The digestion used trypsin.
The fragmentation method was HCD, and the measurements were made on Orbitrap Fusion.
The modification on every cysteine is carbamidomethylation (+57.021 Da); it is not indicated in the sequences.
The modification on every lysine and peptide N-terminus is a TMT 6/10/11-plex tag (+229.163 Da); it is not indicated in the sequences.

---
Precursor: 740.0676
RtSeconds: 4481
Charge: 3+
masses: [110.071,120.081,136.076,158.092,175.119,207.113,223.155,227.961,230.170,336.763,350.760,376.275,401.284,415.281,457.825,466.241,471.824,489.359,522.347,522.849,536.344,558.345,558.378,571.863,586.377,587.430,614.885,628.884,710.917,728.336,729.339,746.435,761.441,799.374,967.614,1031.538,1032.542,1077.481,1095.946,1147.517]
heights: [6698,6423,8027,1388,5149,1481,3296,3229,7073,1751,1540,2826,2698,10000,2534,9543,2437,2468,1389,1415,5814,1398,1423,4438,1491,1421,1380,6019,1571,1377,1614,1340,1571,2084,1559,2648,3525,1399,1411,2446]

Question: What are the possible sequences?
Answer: KLEIEANYAFDQYR
Est. probability: 99%
Other candidates: nothing close

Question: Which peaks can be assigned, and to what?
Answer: imm(F) (120.081), imm(Y) (136.076), y1-NH3 (158.092), y1 (175.119), whole tag (230.170), b2(2+) (350.760), b3(2+) (415.281), y3 (466.241), b4(2+) (471.824), b5(2+) (536.344), b6(2+) (571.863), b1 (587.430), b7(2+) (628.884), y5 (728.336), y6 (799.374), y9 (1147.517)

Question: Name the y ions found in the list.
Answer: y1, y3, y5, y6 and y9.